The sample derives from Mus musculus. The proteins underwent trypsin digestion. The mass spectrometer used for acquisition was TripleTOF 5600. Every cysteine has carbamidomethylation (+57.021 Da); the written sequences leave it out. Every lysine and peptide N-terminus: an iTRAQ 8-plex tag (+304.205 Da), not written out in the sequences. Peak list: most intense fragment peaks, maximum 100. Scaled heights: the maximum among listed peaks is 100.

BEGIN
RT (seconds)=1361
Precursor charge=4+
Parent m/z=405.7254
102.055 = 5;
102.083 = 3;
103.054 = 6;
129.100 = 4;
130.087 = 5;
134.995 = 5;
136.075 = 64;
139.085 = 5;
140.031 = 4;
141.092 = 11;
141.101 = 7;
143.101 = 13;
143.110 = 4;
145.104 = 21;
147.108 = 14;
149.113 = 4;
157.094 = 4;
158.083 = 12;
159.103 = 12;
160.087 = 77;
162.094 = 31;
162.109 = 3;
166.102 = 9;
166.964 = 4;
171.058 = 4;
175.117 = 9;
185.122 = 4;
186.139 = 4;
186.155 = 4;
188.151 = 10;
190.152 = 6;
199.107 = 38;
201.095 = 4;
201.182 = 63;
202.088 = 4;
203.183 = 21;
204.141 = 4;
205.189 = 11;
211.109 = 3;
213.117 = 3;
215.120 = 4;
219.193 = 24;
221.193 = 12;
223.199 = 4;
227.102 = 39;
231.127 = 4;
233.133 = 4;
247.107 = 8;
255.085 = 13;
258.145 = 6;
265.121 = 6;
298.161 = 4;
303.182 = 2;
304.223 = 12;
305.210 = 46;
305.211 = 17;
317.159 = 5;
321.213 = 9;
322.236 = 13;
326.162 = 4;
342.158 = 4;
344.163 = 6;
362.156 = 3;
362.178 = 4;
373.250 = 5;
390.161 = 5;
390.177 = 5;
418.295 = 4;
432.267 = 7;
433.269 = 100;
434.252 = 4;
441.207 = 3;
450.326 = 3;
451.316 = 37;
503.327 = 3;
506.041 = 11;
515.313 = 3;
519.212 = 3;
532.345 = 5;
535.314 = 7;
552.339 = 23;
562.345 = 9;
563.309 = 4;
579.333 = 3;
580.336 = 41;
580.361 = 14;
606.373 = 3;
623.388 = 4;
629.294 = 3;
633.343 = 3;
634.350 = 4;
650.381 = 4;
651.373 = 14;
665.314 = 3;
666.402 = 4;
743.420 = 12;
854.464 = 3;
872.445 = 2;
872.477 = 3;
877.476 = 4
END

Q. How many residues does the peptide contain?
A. Length: 8 residues.

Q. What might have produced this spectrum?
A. QFAPEYEK (prob. 99%)

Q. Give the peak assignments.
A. 102.055 = E immonium | 136.075 = Y immonium | 305.211 = intact tag | 433.269 = b1 | 451.316 = y1 | 552.339 = a2 | 562.345 = y2-H2O | 563.309 = b2-NH3 | 580.336 = b2 | 580.361 = y2 | 623.388 = a3 | 634.350 = b3-NH3 | 651.373 = b3 | 743.420 = y3 | 854.464 = y4-H2O | 877.476 = b5

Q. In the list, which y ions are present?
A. y1, y2 and y3.

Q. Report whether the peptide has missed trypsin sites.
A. There are none.

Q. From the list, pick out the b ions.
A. b1, b2, b3 and b5.

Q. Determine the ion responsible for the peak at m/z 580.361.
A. mz=580.361; ion=y2; description=the last 2 residues (EK), charge 1+